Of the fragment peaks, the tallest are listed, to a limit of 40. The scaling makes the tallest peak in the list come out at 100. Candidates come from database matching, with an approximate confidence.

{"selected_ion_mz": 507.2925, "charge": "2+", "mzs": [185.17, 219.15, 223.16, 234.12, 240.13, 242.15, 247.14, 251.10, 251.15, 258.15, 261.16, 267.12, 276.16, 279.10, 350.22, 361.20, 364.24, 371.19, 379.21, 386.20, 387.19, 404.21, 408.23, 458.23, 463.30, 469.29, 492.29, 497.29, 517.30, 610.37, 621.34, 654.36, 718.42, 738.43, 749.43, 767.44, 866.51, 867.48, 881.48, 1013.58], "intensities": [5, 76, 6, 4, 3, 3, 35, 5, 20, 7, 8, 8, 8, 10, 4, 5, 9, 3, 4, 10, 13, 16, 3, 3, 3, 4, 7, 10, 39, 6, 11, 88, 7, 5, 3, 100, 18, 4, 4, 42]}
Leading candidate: FVIHIQEK
Chance of being right: 99%
PTMs: none | Elemental formula: C48H76N12O12 | Mass error: -0.1 ppm | Protein: DNA-directed RNA polymerases I, II, and III subunit RPABC1 (RPB5, P20434) | Precursor neutral mass: 1012.570 Da | Cleavage: one end was not made by the enzyme | Order not fixed by the main ion series: none
Peak labels: 276.16 (y2); 404.21 (y3); 517.30 (y4); 654.36 (y5); 767.44 (y6); 866.51 (y7); 247.14 (b2); 497.29 (b4); 610.37 (b5); 738.43 (b6); 867.48 (b7); 258.15 (y2-18); 386.20 (y3-18); 387.19 (y3-17); 749.43 (y6-18); 219.15 (a2); 469.29 (a4); 1013.58 (precursor); 223.16 (IH-28 internal); 242.15 (IQ internal); 251.15 (IH internal); 350.22 (VIH internal); 364.24 (IHI internal); 371.19 (IQE internal); 379.21 (HIQ internal); 463.30 (VIHI internal); 492.29 (IHIQ internal)

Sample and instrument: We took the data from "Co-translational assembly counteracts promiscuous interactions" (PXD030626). The sample derives from Saccharomyces cerevisiae. The sample: material: affinity pull-down eluate. The protease here was trypsin. These spectra were measured on Orbitrap Fusion Lumos. Fragment peaks have been charge-reduced to 1+ wherever their charge could be determined.